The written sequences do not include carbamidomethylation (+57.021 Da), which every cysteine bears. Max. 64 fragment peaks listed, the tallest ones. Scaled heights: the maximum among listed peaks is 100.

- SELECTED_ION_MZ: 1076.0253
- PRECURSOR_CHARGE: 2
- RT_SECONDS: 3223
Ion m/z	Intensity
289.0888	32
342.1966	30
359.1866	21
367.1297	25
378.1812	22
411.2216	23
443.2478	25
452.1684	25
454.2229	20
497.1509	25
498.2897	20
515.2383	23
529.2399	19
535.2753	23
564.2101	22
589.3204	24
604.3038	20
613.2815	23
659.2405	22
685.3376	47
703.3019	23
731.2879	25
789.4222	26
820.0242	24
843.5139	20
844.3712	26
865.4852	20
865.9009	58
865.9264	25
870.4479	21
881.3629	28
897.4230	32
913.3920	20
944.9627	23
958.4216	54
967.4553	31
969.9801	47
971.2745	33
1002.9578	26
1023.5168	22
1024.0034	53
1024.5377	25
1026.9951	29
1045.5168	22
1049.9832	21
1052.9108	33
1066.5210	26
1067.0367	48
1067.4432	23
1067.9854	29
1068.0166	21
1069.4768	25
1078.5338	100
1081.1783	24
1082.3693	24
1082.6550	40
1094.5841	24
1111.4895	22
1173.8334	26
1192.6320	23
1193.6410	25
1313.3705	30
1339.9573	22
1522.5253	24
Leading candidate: VDCQDLLNPNLLAGIHCAK
Confidence: weak, 45%
Not ruled out: another sequence or form - weak, 55%
Precursor neutral mass: 2150.036 Da
Explained peaks: 378.1812 y3+ | 515.2383 y4+ | 685.3376 y6+ | 1193.6410 y11+ | 731.2879 b6+ | 844.3712 b7+ | 958.4216 b8+ | 967.4553 b17++ | 1002.9578 b18++ | 703.3019 a6+ | 1067.0367 precursor-H2O++

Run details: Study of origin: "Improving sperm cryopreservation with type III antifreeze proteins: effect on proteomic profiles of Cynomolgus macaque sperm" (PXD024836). Sample conditions: organism: Macaca fascicularis; material: sperm. The sample was digested using trypsin. Instrument: timsTOF Pro.